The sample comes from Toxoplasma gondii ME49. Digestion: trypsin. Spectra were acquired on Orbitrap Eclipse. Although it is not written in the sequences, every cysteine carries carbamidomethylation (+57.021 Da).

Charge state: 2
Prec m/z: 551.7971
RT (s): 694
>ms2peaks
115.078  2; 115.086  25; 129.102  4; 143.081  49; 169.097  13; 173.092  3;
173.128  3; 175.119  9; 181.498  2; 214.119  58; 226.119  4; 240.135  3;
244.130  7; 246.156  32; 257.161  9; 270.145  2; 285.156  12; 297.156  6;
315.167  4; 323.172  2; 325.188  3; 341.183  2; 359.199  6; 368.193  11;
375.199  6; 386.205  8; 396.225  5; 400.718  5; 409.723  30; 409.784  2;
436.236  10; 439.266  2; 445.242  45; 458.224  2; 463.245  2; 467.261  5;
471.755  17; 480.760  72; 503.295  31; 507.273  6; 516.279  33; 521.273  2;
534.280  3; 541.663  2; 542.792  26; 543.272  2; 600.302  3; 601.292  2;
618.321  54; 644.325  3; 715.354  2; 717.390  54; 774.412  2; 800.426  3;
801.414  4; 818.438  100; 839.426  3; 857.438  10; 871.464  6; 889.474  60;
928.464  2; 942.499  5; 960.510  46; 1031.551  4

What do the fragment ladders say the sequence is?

The 2+ precursor ion, m/z 551.7971, has neutral mass 1101.580 Da.

y series read C-terminus first; origin at water plus a proton (19.018):
y1 175.119: +156.101 = R
y2 246.156: +71.037 = A
y3 375.199: +129.043 = E
y4 503.295: +128.096 = K
y5 618.321: +115.026 = D
y6 717.390: +99.069 = V
y7 818.438: +101.048 = T
y8 889.474: +71.036 = A
y9 960.510: +71.036 = A
y10 1031.551: +71.041 = A
Last y -> MH+ (whole peptide): 71.04 = A

The b series is read from the N-terminus and starts from a proton (1.007):
b2 143.081: +142.074 = a mass that would fit A + A
b3 214.119: +71.038 = A
b4 285.156: +71.037 = A
b5 386.205: +101.049 = T
b7 600.302: +214.097 = possibly D + V
b9 857.438: +257.136 = possibly A + W, or E + K, or R + T
Remainder from the last b ion to MH+ minus water: 227.14 = possibly A + R, or L/I + N, or Q + V

The peptide that matches is AAAATVDKEAR, with a calculated mass of 1101.578 Da.

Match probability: 0.99
Annotation: 175.119 [y1 +R]; 246.156 [y2 +A]; 375.199 [y3 +E]; 503.295 [y4 +K]; 618.321 [y5 +D]; 717.390 [y6 +V]; 359.199 [y6++]; 818.438 [y7 +T]; 409.723 [y7++]; 889.474 [y8 +A]; 445.242 [y8++]; 960.510 [y9 +A]; 480.760 [y9++]; 1031.551 [y10 +A]; 516.279 [y10++]; 143.081 [b2 +AA]; 214.119 [b3 +A]; 285.156 [b4 +A]; 386.205 [b5 +T]; 600.302 [b7 +VD]; 857.438 [b9 +KE]; 601.292 [y5-NH3]; 800.426 [y7-H2O]; 801.414 [y7-NH3]; 400.718 [y7-H2O++]; 871.464 [y8-H2O]; 436.236 [y8-H2O++]; 942.499 [y9-H2O]; 471.755 [y9-H2O++]; 507.273 [y10-H2O++]; 368.193 [b5-H2O]; 467.261 [b6-H2O]; 839.426 [b9-H2O]; 115.086 [a2]; 257.161 [a4]; 542.792 [p-H2O++]; 173.092 [internal AT]; 244.130 [internal DK]; 315.167 [internal AAAT]